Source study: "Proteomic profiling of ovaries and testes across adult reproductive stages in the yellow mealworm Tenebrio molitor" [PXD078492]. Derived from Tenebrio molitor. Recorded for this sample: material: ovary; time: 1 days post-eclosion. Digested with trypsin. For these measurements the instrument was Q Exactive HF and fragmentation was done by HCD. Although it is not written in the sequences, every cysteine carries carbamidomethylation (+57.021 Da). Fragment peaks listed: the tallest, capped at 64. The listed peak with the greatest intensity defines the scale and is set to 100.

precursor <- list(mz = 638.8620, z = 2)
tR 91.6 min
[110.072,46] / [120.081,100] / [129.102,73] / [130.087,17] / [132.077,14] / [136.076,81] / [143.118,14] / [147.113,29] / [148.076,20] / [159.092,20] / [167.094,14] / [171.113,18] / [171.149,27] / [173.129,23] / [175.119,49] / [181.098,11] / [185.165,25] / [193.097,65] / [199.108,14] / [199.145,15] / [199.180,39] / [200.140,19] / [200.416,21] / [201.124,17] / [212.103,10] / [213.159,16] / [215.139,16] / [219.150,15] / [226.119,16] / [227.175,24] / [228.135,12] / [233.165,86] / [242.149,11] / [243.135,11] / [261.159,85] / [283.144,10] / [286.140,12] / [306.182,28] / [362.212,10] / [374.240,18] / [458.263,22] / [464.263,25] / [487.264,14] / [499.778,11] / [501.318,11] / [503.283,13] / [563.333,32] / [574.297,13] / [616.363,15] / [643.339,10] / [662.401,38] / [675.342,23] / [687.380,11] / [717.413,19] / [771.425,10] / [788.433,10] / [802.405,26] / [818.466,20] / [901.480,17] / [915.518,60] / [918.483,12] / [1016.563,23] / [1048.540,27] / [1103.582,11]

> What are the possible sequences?
FLTPTTLELGGK
Confidence in the match: 99%

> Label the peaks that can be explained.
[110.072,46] ? / [120.081,100] immonium F / [129.102,73] y1-H2O+ / [130.087,17] y1-NH3+ / [132.077,14] ? / [136.076,81] ? / [143.118,14] ? / [147.113,29] y1+ / [148.076,20] ? / [159.092,20] ? / [167.094,14] ? / [171.113,18] ? / [171.149,27] ? / [173.129,23] ? / [175.119,49] ? / [181.098,11] ? / [185.165,25] ? / [193.097,65] ? / [199.108,14] ? / [199.145,15] ? / [199.180,39] ? / [200.140,19] ? / [200.416,21] ? / [201.124,17] ? / [212.103,10] ? / [213.159,16] ? / [215.139,16] ? / [219.150,15] ? / [226.119,16] ? / [227.175,24] ? / [228.135,12] internal LGG / [233.165,86] a2+ / [242.149,11] ? / [243.135,11] ? / [261.159,85] b2+ / [283.144,10] ? / [286.140,12] ? / [306.182,28] ? / [362.212,10] b3+ / [374.240,18] y4+ / [458.263,22] y9++ / [464.263,25] ? / [487.264,14] ? / [499.778,11] y10-H2O++ / [501.318,11] ? / [503.283,13] y5+ / [563.333,32] ? / [574.297,13] ? / [616.363,15] y6+ / [643.339,10] b6-H2O+ / [662.401,38] ? / [675.342,23] ? / [687.380,11] ? / [717.413,19] y7+ / [771.425,10] ? / [788.433,10] ? / [802.405,26] ? / [818.466,20] y8+ / [901.480,17] ? / [915.518,60] y9+ / [918.483,12] ? / [1016.563,23] b9+ / [1048.540,27] ? / [1103.582,11] ?